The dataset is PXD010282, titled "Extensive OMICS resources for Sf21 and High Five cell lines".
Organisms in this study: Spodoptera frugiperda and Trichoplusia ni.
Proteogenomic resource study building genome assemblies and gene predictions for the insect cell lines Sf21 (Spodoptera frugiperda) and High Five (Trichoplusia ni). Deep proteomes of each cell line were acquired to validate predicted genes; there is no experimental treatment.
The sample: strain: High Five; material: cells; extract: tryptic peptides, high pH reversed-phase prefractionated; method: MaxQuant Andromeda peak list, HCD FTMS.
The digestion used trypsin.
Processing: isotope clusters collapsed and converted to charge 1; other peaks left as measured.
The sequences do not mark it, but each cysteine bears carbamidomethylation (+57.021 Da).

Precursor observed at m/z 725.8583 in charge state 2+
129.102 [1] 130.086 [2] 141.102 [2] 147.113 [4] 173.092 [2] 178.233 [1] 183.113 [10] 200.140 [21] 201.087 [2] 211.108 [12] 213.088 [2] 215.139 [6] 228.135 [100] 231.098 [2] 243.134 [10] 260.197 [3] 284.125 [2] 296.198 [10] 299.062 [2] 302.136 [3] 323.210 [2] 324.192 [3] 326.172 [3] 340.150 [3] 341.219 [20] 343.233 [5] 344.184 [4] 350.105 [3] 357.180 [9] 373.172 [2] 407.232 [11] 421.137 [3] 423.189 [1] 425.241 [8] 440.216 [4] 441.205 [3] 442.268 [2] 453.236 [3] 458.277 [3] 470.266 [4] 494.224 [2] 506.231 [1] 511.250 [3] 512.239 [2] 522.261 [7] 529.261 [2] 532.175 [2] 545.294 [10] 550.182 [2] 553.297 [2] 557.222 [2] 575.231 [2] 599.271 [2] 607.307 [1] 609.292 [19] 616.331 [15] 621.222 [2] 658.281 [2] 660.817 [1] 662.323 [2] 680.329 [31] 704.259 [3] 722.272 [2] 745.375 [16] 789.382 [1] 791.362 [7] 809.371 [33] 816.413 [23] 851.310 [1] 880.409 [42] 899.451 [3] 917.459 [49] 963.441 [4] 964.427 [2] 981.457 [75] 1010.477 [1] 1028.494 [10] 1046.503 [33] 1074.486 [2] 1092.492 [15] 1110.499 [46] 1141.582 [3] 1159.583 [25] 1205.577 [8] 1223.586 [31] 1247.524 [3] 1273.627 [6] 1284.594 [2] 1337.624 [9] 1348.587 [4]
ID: INLETAEASDM(ox)IK 0.99
Modified residues: oxidation on M11
Formula: C60H103N15O24S
Monoisotopic mass: 1449.7021 Da
Backbone bonds with an ion: 12 of 12
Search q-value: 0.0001
Protein match: Succinate--CoA ligase [ADP-forming] subunit beta, mitochondrial (LOC113493526, A0A7E5VGA9)
Location: 214-226
Precursor neutral mass: 1449.702 Da
Residues whose order the peaks leave open: none
Peak assignments:
129.102  y1-18
130.086  y1-17
147.113  y1
173.092  int TA
200.140  a2
201.087  int AE
211.108  b2-17
213.088  int ET-18
215.139  int LE-28
228.135  b2
231.098  int ET
243.134  int LE
260.197  y2
284.125  int ETA-18
302.136  int ETA
323.210  b3-18
324.192  b3-17
326.172  int LET-18
341.219  b3
343.233  y3-64
344.184  int LET
350.105  int SDM(ox)
357.180  int NLE
373.172  int TAEA
407.232  y3
421.137  int ASDM(ox)
442.268  a4
453.236  b4-17
470.266  b4
522.261  y4
545.294  y5-64
553.297  b5-18
609.292  y5
616.331  y6-64
662.323  y6-18
680.329  y6
745.375  y7-64
791.362  y7-18
809.371  y7
816.413  y8-64
880.409  y8
917.459  y9-64
963.441  y9-18
964.427  y9-17
981.457  y9
1046.503  y10-64
1092.492  y10-18
1110.499  y10
1159.583  y11-64
1205.577  y11-18
1223.586  y11
1273.627  y12-64
1337.624  y12